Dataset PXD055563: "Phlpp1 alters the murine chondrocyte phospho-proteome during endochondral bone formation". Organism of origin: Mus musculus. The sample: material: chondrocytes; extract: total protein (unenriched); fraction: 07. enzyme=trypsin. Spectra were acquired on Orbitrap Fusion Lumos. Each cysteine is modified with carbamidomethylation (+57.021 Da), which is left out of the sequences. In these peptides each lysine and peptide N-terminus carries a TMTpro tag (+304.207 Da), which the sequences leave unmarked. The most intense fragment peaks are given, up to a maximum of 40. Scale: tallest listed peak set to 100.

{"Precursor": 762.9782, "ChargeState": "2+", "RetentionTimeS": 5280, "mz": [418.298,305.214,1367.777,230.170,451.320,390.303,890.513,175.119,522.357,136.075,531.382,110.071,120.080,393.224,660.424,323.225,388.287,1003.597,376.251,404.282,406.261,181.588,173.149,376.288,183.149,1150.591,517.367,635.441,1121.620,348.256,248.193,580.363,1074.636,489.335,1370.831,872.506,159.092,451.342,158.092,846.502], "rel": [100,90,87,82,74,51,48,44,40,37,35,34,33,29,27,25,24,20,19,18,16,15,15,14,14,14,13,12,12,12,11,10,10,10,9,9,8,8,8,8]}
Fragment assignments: 451.320 = y1 +K | 522.357 = y2 +A | 635.441 = y3 +L | 418.298 = b1 +L | 531.382 = b2 +I | 660.424 = b3 +E | 890.513 = b5 +TE | 1003.597 = b6 +L | 1074.636 = b7 +A | 872.506 = b5-H2O | 390.303 = a1 | 305.214 = intact tag
Proposed peptides:
* LIETELAK [99%]
Formula: C57[13C]14H123N11[15N]4O20; Theoretical neutral mass: 1523.9420 Da; Share of listed intensity explained: 45%; Bonds covered: 6 of 7; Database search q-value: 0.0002; Taxon: Mus musculus; Residues whose order the peaks leave open: T4-E5